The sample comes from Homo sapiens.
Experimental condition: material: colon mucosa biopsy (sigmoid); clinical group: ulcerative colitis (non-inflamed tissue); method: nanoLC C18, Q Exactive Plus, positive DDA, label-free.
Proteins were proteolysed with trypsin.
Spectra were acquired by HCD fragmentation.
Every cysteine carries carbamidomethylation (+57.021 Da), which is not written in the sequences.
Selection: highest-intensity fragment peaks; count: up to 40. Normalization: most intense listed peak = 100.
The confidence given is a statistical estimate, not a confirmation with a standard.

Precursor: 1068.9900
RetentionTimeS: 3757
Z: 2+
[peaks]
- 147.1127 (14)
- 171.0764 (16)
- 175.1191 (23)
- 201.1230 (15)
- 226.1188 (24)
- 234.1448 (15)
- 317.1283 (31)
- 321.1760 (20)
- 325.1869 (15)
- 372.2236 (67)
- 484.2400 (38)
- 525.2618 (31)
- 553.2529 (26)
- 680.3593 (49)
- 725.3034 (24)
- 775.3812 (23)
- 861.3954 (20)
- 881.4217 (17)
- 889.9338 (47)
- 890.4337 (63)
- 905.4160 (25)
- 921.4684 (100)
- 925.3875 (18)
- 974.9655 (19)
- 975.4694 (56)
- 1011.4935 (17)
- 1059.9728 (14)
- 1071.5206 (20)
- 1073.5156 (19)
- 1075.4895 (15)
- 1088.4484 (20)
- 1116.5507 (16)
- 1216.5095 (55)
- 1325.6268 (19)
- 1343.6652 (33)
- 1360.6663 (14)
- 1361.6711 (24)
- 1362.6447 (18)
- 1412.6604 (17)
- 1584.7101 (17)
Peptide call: GVCVHGN[+0.9840]AEYQPGSPVYSSK (near certain, 99%)
Modified residues: deamidation on N7
Chemical formula: C92H137N25O32S
Calculated monoisotopic mass: 2135.9582 Da
Error: +3.4 ppm
Bond coverage: 12 of 19
Stretches of unproven order: G1-C3, G6-N7, A8-E9, P12-S14, P15-V16
Fragment annotation: 147.1127 y1 | 234.1448 y2 | 321.1760 y3 | 484.2400 y4 | 680.3593 y6 | 921.4684 y9 | 525.2618 y10++ | 1412.6604 y13 | 1584.7101 y15 | 861.3954 y16++ | 317.1283 b3 | 553.2529 b5 | 725.3034 b7 | 925.3875 b9 | 1088.4484 b10 | 1216.5095 b11 | 1059.9728 prec-H2O++ | 226.1188 internal QP